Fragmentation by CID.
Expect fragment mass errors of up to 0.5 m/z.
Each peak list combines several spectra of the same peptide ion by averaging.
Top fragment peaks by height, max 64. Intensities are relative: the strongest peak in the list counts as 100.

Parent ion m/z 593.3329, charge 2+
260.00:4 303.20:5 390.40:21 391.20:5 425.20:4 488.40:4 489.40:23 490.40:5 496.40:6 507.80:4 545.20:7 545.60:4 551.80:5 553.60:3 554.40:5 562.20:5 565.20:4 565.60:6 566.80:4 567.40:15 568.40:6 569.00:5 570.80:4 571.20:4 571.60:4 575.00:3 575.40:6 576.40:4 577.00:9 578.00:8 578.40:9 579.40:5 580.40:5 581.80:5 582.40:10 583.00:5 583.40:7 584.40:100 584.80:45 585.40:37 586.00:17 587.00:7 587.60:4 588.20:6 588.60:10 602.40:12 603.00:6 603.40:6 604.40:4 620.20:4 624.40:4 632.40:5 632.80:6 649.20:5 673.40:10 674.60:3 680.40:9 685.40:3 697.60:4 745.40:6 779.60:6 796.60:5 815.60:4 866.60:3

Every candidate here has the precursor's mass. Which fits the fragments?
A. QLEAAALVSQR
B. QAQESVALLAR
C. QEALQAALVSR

Option: A; peptide: QLEAAALVSQR. Ion types: b and y; matched: 9 for A, 0 for B and 1 for C.

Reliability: very high, 99%
Ions assigned: parent-H2O(2+) at 584.80, y4 at 489.40, y3 at 390.40, b6-NH3 at 567.40, y5 at 602.40, y6 at 673.40, b7-NH3 at 680.40, b6-NH3 13C at 568.40, b5-NH3 at 496.40, b8-NH3 at 779.60, y2 at 303.20, b8 at 796.60, y4 13C at 490.40, y3 13C at 391.20, b7 at 697.60, b4-NH3 at 425.20, y8 at 815.60, y6 13C at 674.60, b9-NH3 at 866.60